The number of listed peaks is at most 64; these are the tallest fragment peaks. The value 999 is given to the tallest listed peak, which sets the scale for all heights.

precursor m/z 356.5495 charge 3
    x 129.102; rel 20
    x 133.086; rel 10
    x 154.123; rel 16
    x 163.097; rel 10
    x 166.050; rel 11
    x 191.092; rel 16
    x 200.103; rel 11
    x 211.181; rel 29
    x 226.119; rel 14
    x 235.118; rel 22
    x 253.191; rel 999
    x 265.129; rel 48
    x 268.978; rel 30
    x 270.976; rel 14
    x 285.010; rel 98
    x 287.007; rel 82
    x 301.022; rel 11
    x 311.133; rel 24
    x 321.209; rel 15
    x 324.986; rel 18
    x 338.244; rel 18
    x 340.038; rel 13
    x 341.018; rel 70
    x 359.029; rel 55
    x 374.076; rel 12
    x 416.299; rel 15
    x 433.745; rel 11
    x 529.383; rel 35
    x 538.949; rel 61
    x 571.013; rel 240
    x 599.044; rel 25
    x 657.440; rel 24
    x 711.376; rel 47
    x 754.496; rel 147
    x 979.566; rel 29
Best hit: AQNPQIKRI (90%)
Chemical formula: C46H82N16O13; Monoisotopic mass: 1066.6247 Da; Precursor mass error: +1.8 ppm; Explained intensity: 11%; Bond coverage: 5 of 8; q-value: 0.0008; From protein: Synaptosomal-associated protein 23 (SNAP23, O00161); Organism: Homo sapiens; Neutral mass: 1066.627 Da
Assignments:
* 200.103 = b_2
* 416.299 = y_3
* 529.383 = y_4
* 657.440 = y_5
* 754.496 = y_6
* 979.566 = y_8-NH3

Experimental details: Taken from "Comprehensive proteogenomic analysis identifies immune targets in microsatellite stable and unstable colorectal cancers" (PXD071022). Sample from Homo sapiens. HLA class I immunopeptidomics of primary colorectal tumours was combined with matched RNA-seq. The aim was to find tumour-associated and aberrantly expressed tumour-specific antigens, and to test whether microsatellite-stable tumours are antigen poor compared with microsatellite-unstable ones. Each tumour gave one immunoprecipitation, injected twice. Experimental condition: material: primary tumor tissue (colon); clinical group: colorectal adenocarcinoma; extract: HLA class I peptides (W6/32 immunoprecipitation). The samples were not digested with a protease. Mass spectrometer used: Orbitrap Ascend.